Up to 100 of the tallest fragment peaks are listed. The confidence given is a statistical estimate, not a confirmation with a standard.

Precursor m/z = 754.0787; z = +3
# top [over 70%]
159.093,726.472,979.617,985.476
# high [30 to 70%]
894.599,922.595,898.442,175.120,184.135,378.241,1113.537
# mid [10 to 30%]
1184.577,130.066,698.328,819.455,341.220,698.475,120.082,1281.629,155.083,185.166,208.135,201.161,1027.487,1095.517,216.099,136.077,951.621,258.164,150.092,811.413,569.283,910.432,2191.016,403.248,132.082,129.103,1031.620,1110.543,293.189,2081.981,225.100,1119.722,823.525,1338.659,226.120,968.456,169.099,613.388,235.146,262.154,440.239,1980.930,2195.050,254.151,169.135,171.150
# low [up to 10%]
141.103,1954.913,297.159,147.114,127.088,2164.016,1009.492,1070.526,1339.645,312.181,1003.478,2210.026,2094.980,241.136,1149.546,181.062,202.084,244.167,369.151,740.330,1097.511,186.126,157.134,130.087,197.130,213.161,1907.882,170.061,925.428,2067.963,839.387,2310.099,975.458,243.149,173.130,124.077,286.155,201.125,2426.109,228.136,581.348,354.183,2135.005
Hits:
- FVRPILPVGPAQSSLEEQHR, probability 99%
Modifications: none
Theoretical neutral mass: 2259.2124 Da
Precursor mass error: +0.8 ppm
Intensity explained: 46%
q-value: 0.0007
Source protein: PH and SEC7 domain-containing protein 4 (PSD4, Q8NDX1)
Position in protein: 909-928
Stretches of unproven order: F1-R3, P4-I5
Fragment matches: immonium F = 120.082, y1 = 175.120, internal GPA = 226.120, internal PVG = 254.151, internal PAQ = 297.159, y2 = 312.181, internal GPAQ = 354.183, b3 = 403.248, y3 = 440.239, y4 = 569.283, b5 = 613.388, y5 = 698.328, a6 = 698.475, b6 = 726.472, y6 = 811.413, b7 = 823.525, a8 = 894.599, y7 = 898.442, b8 = 922.595, a9 = 951.621, y8-NH3 = 968.456, b9 = 979.617, y8 = 985.476, y9-H2O = 1095.517, y9 = 1113.537, y10 = 1184.577, y11 = 1281.629, y12 = 1338.659

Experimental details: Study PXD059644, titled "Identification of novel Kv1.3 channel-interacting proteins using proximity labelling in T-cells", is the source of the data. The sample was sourced from Homo sapiens. Proximity-labelling proteomics to find proteins interacting with the Kv1.3 potassium channel in Jurkat T cells. TurboID was fused to the N or C terminus of Kv1.3, or to a C-terminal fusion lacking the PDZ-binding motif, and stably expressed. Biotinylated proteins (streptavidin pull-down) and whole-cell proteomes were compared with untransduced control cells (n=3 per group). Recorded for this sample: strain: Jurkat clone E6-1; material: cells; medium: RPMI-1640 with 10% FBS. The proteins underwent trypsin digestion. Recorded on Q Exactive. Charge deconvolution was applied to those fragments whose charge was readable.